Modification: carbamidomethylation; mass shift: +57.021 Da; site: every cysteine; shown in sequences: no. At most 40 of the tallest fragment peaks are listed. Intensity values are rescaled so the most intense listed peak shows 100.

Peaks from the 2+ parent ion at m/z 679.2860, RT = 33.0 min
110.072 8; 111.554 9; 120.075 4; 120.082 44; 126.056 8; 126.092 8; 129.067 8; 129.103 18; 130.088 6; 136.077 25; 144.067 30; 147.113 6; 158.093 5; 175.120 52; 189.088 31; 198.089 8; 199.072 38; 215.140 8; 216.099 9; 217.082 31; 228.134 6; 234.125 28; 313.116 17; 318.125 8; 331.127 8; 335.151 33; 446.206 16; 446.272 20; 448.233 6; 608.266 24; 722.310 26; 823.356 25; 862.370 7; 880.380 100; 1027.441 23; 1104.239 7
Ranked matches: {"DTNFGTNCICR": 0.99}
Modifications: only the fixed ones; Chemical formula: C53H84N18O20S2; Precursor error: +1.7 ppm; Bond coverage: 9 of 10; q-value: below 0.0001; Protein: Protein BUD31 homolog (BUD31, P41223); Organism: Homo sapiens; Order not shown by the fragments: D1-T2
Identified fragments: immonium F 120.082, y1-NH3 158.093, y1 175.120, a2 189.088, int. TN-H2O 198.089, b2-H2O 199.072, int. TN 216.099, b2 217.082, b3-H2O 313.116, y2-NH3 318.125, b3 331.127, y2 335.151, y3 448.233, y4 608.266, y5 722.310, y6 823.356, y7-H2O 862.370, y7 880.380, y8 1027.441

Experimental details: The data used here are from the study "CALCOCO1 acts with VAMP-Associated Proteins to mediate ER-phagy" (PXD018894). The biological source of the sample is Homo sapiens. The sample: strain: Flp-In T-REx HEK293; material: cell lysate; genotype: stable expression of EGFP-CALCOCO1; treatment: bait: EGFP-CALCOCO1; extract: GFP immunoprecipitate. Digested with trypsin. The peptide ions were fragmented by HCD; the mass spectrometer was Q Exactive.